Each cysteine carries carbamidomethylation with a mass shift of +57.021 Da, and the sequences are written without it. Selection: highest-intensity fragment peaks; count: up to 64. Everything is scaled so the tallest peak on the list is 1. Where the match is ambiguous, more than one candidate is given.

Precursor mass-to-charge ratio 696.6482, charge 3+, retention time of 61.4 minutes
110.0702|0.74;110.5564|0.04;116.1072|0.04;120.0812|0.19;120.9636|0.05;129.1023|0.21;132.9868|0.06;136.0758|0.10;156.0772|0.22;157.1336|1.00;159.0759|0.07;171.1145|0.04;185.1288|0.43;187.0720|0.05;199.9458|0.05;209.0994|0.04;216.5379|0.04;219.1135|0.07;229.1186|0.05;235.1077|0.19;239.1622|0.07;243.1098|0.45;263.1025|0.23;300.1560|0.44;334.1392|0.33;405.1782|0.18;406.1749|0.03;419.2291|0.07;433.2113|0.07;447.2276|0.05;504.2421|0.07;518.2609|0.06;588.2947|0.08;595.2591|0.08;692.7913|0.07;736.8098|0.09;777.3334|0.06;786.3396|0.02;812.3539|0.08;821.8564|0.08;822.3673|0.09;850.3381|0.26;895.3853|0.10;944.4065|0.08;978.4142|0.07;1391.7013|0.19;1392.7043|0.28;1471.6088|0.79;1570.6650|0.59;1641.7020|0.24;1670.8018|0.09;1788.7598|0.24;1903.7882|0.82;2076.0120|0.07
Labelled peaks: a2 157.1336; y17 1903.7882; y13 1471.6088; Imm-H 110.0702; y14 1570.6650; y2 243.1098; b3 300.1560; b2 185.1288; DFA internal 334.1392; y8 850.3381; y15 1641.7020; y16 1788.7598; DF internal 263.1025; AY internal 235.1077; Imm-F 120.0812; Imm-Y 136.0758; y15-H2O^2 812.3539; FA internal 219.1135; y12^2 692.7913; DFAV internal 433.2113; a4 419.2291; y9 978.4142; DA-CO internal 159.0759; y14-NH3^2 777.3334; b5 518.2609; LD internal 229.1186; DA internal 187.0720; b4 447.2276; AV internal 171.1145; y3 406.1749
Suggested sequence: ALDFAVSEYNKGSNDAYHS
Confidence in the match: 0.99
Chemical formula: C91H130N24O33
Calculated monoisotopic mass: 2086.9232 Da
Mass error: -0.2 ppm
Bond coverage: 10 of 18
Source protein: Cystatin-C (Cst3, P21460)
Taxon: Mus musculus
Observed mass: 2086.923 Da
Order taken from the database: A1-L2, E8-N10, G12-A16, H18-S19

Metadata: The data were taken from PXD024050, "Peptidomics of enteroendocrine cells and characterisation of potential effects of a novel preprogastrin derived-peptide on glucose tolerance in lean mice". Source organism: Mus musculus. Digestion enzyme: none used. Mass spectrometer used: Q Exactive.